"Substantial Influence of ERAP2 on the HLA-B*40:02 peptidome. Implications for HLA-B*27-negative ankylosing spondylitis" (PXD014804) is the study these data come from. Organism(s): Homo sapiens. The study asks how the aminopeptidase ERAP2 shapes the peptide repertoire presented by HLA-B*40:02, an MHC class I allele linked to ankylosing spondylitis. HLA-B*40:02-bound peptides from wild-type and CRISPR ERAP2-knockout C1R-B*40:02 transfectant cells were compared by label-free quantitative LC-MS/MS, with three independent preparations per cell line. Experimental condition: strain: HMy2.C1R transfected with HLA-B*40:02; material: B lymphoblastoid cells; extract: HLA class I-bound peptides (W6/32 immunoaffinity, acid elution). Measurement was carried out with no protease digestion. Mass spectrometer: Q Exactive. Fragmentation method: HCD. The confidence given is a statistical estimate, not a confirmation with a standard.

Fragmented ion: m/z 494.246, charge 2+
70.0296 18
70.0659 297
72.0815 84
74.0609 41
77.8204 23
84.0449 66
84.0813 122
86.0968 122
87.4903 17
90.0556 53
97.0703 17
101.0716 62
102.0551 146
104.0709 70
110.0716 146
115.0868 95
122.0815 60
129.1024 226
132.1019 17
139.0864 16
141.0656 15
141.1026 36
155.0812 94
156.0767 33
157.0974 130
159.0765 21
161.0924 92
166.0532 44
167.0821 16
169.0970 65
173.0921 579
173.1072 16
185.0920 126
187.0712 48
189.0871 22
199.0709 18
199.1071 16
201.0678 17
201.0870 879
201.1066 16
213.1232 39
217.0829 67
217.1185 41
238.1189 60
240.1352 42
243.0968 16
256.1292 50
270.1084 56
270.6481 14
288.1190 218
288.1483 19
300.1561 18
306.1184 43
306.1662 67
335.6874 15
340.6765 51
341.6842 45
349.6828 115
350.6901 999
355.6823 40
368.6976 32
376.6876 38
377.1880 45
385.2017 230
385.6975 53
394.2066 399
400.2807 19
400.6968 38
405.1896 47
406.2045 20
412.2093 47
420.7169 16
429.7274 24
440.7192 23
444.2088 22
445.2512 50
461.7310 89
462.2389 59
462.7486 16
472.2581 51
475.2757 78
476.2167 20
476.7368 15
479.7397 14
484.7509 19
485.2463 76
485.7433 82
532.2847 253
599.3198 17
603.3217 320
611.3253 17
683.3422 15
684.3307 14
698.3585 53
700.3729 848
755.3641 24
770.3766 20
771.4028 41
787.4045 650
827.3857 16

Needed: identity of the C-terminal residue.
A (alanine).

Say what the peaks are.
imm(P) = 70.0659, imm(E-H2O) = 84.0449, y1 = 90.0556, imm(Q) = 101.0716, imm(E) = 102.0551, internal-AS-H2O = 141.0656, internal-PA-CO = 141.1026, internal-SP-CO = 157.0974, internal-AS = 159.0765, y2 = 161.0924, internal-SP-H2O = 167.0821, internal-PA = 169.0970, a2 = 173.0921, internal-SP = 185.0920, internal-ES-CO = 189.0871, internal-ES-H2O = 199.0709, b2 = 201.0870, internal-ES = 217.0829, internal-SPA-H2O = 238.1189, internal-SPA = 256.1292, b3-H2O = 270.1084, b3 = 288.1190, y7-H2O 2+ = 341.6842, y7 2+ = 350.6901, y8-H2O 2+ = 385.2017, y8-NH3 2+ = 385.6975, y8 2+ = 394.2066, b9-H2O 2+ = 440.7192, y4 = 445.2512, prec-H2O 2+ = 485.2463, prec-H2O 2+ M+1 = 485.7433, y5 = 532.2847, y6 = 603.3217, internal-PASRQA = 611.3253, y7-NH3 = 683.3422, y7 = 700.3729, y8-NH3 = 770.3766, y8 = 787.4045

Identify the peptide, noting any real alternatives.
AESPASRQAA (prob. 99%)

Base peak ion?
The m/z 350.6901 peak is y7 2+, meaning the last 7 residues (PASRQAA), charge 2+.

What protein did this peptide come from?
Transcriptional repressor p66-alpha (GATAD2A, Q86YP4), residues 338 to 347.

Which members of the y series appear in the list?
y1, y2, y4, y5, y6, y7 and y8.

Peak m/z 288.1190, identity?
Ion b3 is the peak at m/z 288.1190: the first 3 residues (AES), charge 1+.